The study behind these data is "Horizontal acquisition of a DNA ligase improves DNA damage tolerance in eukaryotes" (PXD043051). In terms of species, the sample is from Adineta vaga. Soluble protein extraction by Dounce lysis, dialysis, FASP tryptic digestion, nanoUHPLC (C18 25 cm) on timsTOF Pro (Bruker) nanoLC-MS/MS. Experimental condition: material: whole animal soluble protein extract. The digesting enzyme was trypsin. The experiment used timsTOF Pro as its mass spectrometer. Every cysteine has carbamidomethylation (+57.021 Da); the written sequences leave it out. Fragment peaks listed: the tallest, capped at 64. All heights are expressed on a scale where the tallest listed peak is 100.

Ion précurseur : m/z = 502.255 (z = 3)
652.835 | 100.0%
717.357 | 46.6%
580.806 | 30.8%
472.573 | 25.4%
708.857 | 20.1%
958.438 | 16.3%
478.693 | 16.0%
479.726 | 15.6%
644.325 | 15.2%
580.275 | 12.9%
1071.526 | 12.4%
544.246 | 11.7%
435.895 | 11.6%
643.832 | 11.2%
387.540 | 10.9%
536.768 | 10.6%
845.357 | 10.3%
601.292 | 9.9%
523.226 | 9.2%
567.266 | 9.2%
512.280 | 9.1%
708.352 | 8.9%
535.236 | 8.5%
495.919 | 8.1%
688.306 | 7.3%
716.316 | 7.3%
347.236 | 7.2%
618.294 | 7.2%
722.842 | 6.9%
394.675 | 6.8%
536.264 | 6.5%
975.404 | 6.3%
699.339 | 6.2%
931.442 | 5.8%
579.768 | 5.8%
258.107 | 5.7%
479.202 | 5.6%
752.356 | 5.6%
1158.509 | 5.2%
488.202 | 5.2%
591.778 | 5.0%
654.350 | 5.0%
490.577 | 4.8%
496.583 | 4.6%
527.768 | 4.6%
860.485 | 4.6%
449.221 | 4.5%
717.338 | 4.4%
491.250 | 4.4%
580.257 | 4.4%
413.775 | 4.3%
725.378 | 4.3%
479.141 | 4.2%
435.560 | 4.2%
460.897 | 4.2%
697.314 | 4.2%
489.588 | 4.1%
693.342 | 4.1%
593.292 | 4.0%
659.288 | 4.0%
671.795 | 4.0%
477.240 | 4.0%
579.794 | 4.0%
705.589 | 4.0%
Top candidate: AEGSHYRDELLSK (confidence 99%)
PTMs: none; Formula: C64H101N19O23; Theoretical neutral mass: 1503.7318 Da; Backbone bonds with an ion: 8 of 12; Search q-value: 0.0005; Neutral mass: 1503.743 Da
Ions assigned: 258.107 [b3]; 435.560 [y11^3+]; 496.583 [precursor-NH3^3+]; 512.280 [y8^2+]; 523.226 [b9^2+]; 579.768 [b10^2+]; 580.806 [y9^2+]; 643.832 [y11-H2O^2+]; 644.325 [y11-NH3^2+]; 652.835 [y11^2+]; 708.352 [y12-H2O^2+]; 717.357 [y12^2+]; 860.485 [y7]; 1158.509 [b10]